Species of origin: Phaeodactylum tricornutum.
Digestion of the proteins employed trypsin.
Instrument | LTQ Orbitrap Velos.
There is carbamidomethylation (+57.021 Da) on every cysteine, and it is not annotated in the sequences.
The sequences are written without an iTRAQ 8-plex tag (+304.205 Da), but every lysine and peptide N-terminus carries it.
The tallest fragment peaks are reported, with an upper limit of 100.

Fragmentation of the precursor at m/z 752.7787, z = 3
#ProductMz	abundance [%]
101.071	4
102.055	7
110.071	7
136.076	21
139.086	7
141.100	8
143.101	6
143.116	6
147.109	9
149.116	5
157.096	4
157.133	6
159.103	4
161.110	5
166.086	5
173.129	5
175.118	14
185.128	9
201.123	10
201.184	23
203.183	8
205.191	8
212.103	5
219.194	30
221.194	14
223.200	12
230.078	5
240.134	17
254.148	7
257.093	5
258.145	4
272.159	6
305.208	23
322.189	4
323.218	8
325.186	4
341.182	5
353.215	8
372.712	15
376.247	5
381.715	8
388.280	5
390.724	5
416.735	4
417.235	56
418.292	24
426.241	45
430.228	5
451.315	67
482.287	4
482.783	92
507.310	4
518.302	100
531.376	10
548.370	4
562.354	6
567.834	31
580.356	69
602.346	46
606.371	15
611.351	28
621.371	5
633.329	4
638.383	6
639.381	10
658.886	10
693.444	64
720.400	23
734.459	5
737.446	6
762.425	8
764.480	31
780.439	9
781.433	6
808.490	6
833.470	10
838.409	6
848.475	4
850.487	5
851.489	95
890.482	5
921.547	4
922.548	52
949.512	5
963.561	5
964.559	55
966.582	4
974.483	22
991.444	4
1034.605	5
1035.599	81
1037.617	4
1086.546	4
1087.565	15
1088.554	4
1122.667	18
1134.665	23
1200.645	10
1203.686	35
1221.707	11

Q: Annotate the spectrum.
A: 451.32 = y1, 580.36 = y2, 693.44 = y3, 764.48 = y4, 922.55 = y6, 1122.67 = y8, 507.31 = b2, 606.37 = b3, 780.44 = b5, 964.56 = b7, 1035.60 = b8, 1134.67 = b9, 1221.71 = b10, 562.35 = y2-H2O, 638.38 = y10-NH3++, 762.43 = b5-H2O, 833.47 = b6-H2O, 1203.69 = b10-H2O, 240.13 = AVS-H2O internal, 254.15 = SAL-H2O internal, 258.15 = AVS internal, 272.16 = SAL internal, 102.06 = Imm-E

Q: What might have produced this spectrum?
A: TTVSSALAVSLASAIEK
ID confidence: high, 99%
Lower-ranked matches: none